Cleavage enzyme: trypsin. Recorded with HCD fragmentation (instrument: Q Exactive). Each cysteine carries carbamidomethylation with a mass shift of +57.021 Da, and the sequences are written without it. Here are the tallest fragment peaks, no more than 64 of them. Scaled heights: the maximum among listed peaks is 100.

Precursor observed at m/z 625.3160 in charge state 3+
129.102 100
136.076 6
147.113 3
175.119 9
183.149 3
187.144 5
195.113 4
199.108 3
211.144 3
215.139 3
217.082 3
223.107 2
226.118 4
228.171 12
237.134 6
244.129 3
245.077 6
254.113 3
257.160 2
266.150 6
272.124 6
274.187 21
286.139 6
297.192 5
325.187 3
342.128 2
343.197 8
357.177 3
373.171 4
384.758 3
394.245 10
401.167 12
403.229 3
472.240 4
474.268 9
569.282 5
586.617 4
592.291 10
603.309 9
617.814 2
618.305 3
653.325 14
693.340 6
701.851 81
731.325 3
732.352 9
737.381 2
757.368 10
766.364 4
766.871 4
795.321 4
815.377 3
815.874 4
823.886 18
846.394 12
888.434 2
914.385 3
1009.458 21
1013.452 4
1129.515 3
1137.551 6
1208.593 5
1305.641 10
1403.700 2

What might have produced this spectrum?
VKDEPPAKYNEEAEVR
Estimated confidence: secure, 99%

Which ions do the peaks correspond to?
136.076 Imm-Y; 175.119 y1; 195.113 internal PP; 211.144 b2-17; 217.082 internal DE-28; 228.171 b2; 244.129 internal KD; 245.077 internal DE; 257.160 y2-17; 266.150 internal PPA; 274.187 y2; 297.192 internal PAK; 325.187 b3-18; 342.128 internal DEP; 343.197 b3; 373.171 internal KDE; 394.245 internal PPAK; 403.229 y3; 472.240 b4; 474.268 y4; 592.291 y15^3; 603.309 y5; 653.325 y11^2; 693.340 y12-17^2; 701.851 y12^2; 732.352 y6; 737.381 b7; 757.368 y13-18^2; 815.377 y14-17^2; 815.874 y14-17^2 13C; 823.886 y14^2; 846.394 y7; 1009.458 y8; 1137.551 y9; 1208.593 y10; 1305.641 y11